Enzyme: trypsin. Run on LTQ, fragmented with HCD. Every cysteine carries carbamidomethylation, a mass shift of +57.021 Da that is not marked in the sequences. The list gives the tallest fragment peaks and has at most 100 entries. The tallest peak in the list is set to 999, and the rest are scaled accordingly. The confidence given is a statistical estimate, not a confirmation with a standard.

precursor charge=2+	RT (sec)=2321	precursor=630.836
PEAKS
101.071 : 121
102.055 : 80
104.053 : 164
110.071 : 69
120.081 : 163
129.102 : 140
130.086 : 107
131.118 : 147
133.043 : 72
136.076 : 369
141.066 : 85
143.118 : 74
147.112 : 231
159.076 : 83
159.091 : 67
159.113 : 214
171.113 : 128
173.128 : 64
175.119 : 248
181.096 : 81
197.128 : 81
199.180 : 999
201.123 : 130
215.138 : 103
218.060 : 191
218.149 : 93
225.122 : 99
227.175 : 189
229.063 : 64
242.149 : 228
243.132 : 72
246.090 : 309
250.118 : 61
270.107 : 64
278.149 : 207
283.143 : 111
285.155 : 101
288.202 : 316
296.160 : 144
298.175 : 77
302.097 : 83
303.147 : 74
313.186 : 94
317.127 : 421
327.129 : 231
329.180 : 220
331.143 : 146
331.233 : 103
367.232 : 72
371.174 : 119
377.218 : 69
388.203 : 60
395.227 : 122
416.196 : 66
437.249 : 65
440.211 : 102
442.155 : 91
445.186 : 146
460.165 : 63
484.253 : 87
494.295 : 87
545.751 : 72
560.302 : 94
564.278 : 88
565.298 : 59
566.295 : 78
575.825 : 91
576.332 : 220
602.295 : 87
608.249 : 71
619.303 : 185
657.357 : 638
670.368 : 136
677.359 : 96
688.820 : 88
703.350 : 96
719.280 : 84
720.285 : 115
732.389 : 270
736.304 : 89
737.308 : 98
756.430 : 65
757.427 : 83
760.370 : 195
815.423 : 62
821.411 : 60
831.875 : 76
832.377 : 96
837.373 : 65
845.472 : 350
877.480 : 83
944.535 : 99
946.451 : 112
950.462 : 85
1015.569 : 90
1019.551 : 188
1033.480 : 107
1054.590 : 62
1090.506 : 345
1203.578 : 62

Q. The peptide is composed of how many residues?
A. Peptide length = 11 residues.

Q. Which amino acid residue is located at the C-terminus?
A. R (arginine).

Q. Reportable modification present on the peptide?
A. No, there is none to report.

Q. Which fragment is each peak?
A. y1 at 175.119; y2 at 288.202; y5 at 619.303; y6 at 732.389; y7 at 845.472; y8 at 944.535; y9 at 1015.569; b2 at 246.090; b3 at 317.127; b4 at 416.196; b2-NH3 at 229.063; a4 at 388.203; E immonium at 102.055; M immonium at 104.053

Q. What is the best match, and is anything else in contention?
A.
* MNAVLLSEDIR, firm
Apparently also in the isolation window: CGINYQPPTVVPGGDLAK, charge 3, m/z 629.32; its peaks: y1 at 147.112; b2 at 218.060; y2 at 218.149; b3 at 331.143; y3 at 331.233; b4 at 445.186; y6 at 560.302; b5 at 608.249; y7 at 657.357; b6 at 736.304